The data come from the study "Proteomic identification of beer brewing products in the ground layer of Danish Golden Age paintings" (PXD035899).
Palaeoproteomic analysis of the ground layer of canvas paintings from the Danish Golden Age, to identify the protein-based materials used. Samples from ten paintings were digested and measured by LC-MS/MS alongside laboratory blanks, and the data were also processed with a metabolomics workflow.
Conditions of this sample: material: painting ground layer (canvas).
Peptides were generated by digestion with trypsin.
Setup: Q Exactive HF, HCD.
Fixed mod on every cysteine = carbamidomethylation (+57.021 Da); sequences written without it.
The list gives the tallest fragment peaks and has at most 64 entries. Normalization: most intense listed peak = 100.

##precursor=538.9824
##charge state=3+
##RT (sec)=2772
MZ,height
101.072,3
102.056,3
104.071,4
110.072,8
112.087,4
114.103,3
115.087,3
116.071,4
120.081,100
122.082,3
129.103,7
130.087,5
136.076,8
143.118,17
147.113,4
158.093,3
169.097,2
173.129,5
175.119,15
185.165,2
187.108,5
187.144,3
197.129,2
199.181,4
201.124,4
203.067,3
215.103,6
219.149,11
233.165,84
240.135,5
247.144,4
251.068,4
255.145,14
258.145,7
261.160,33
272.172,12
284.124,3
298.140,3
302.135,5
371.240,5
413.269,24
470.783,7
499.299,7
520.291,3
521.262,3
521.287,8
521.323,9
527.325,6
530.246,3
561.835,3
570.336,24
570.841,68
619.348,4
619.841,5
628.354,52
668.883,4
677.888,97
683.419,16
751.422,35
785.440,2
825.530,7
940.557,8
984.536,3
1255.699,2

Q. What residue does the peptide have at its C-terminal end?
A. Arginine (R).

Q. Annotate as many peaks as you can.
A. 175.119 is y1, 272.172 is y2, 371.240 is y3, 499.299 is y4, 570.336 is y5, 683.419 is y6, 825.530 is y7, 413.269 is y7++, 940.557 is y8, 470.783 is y8++, 527.325 is y9++, 570.841 is y10++, 1255.699 is y11, 628.354 is y11++, 677.888 is y12++, 751.422 is y13++, 261.160 is b2, 158.093 is y1-NH3, 255.145 is y2-NH3, 561.835 is y10-H2O++, 619.348 is y11-H2O++, 619.841 is y11-NH3++, 668.883 is y12-H2O++, 233.165 is a2, 173.129 is internal-SL-CO, 187.108 is internal-VD-CO, 197.129 is internal-VP, 201.124 is internal-SL, 203.067 is internal-DS, 215.103 is internal-VD, 219.149 is internal-FV-CO, 247.144 is internal-FV, 258.145 is internal-DK(+14.02), 284.124 is internal-VDS-H2O, 302.135 is internal-VDS, 101.072 is immonium Q, 112.087 is immonium R-NH3, 120.081 is immonium F

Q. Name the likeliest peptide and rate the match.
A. LFVDSLDK(+14.02)IAQVPR [probable, 90%]